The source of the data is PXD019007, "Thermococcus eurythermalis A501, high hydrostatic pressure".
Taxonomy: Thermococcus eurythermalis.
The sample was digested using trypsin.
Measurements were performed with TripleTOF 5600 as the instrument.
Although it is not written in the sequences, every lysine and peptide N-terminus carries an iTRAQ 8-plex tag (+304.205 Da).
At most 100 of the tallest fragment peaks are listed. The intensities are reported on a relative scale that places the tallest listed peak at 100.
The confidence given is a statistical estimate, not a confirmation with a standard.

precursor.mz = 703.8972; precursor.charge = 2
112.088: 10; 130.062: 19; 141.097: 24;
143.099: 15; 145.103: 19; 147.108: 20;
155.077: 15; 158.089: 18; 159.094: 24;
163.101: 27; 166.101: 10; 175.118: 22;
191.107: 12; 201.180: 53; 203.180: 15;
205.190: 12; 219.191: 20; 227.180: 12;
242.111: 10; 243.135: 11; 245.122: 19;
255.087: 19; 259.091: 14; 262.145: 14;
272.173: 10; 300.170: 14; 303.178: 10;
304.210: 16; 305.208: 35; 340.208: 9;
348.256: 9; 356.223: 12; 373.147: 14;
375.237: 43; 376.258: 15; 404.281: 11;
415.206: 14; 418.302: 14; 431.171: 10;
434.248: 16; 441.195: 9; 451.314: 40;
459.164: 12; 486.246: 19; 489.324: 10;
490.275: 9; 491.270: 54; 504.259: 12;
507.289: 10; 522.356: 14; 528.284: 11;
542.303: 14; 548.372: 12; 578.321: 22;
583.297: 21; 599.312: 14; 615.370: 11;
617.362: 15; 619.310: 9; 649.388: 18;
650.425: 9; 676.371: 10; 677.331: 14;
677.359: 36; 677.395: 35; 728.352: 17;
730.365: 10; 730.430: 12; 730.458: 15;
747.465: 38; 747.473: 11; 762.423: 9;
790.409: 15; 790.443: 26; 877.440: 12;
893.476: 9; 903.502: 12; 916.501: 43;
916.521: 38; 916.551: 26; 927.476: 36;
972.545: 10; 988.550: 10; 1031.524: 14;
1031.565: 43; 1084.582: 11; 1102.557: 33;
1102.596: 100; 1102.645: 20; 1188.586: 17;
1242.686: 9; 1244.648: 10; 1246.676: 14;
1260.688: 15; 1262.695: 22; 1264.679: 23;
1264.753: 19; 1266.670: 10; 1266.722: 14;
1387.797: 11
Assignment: ADWLIEISR
Reliability: 99%
PTMs: only the fixed ones; Formula: C57[13C]7H103N16[15N]O18; Theoretical neutral mass: 1405.7872 Da; Mass error: -5.2 ppm; Explained intensity: 19%; Bonds covered: 6 of 8; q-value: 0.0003; Species: Thermococcus eurythermalis; Neutral mass: 1405.780 Da
Peak identities: 175.12 y1; 375.24 y3; 617.36 y5; 730.46 y6; 916.52 y7; 1031.57 y8; 491.27 b2; 677.36 b3; 790.44 b4; 245.12 y2-NH3; 348.26 a1; 112.09 imm R-NH3; 159.09 imm W